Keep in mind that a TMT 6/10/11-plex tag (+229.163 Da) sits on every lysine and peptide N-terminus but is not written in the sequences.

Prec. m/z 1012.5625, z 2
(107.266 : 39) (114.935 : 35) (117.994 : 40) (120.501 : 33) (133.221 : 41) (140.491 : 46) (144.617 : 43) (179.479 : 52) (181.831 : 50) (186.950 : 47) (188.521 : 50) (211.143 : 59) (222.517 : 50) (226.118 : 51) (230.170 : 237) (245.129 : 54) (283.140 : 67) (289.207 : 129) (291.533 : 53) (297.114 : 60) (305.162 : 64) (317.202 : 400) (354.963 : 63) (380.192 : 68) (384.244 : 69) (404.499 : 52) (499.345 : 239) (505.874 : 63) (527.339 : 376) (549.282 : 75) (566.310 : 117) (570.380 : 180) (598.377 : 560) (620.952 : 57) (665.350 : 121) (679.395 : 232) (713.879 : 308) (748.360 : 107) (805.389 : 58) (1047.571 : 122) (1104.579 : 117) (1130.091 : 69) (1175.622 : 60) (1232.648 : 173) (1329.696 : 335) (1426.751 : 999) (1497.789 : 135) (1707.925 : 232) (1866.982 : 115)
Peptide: SPLAPPGAGPAAELPFFR
Probability correct: 99%
Elemental formula: C93[13C]4H147N22[15N]O24
Theoretical neutral mass: 2023.1094 Da
Mass error: +0.5 ppm
Order not fixed by the main ion series: P2-L3, P10-E13, P15-R18
Ion assignments: y14 at 1426.751, b4 at 598.377, b1 at 317.202, b3 at 527.339, y13 at 1329.696, y14²⁺ at 713.879, a3 at 499.345, intact tag at 230.170, y5 at 679.395, y17 at 1707.925, a4 at 570.380, y12 at 1232.648, y15 at 1497.789, a1 at 289.207, y9 at 1047.571, y13²⁺ at 665.350, y4 at 566.310, y10 at 1104.579, y4-NH3 at 549.282, int. PPGAG at 380.192, int. PGAG at 283.140, y2-NH3 at 305.162, y11 at 1175.622, int. PL at 211.143, int. PF at 245.129, int. PGA at 226.118

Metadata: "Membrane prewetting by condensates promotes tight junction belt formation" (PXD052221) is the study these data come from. The sample is from Canis lupus familiaris. Recorded for this sample: strain: MDCK-II. Protein cleavage by trypsin. Tandem mass spectra were obtained on Orbitrap Fusion Lumos.